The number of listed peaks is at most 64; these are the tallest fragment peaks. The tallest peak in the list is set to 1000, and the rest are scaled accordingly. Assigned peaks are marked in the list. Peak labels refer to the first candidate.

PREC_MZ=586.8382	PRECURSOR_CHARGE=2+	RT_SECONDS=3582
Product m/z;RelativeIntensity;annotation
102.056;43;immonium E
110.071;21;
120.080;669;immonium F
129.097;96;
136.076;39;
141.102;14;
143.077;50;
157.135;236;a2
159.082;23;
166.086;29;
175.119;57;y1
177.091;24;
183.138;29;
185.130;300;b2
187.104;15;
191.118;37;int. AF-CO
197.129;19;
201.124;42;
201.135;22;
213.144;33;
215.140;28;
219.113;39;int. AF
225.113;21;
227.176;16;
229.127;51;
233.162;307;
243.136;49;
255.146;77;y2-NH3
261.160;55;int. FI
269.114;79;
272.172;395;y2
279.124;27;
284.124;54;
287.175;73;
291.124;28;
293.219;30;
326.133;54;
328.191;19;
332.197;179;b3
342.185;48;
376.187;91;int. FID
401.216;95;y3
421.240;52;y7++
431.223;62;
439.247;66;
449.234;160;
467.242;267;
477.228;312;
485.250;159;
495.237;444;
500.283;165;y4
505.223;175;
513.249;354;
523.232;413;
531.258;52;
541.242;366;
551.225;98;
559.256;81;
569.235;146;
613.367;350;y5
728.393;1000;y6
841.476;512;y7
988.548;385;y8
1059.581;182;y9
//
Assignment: LAFIDLVEPR
Conf.: firm
PTMs: none; Monoisotopic mass: 1171.6601 Da; Precursor error: +1.5 ppm; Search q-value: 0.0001; Order taken from the database: none

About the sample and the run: Protease: trypsin.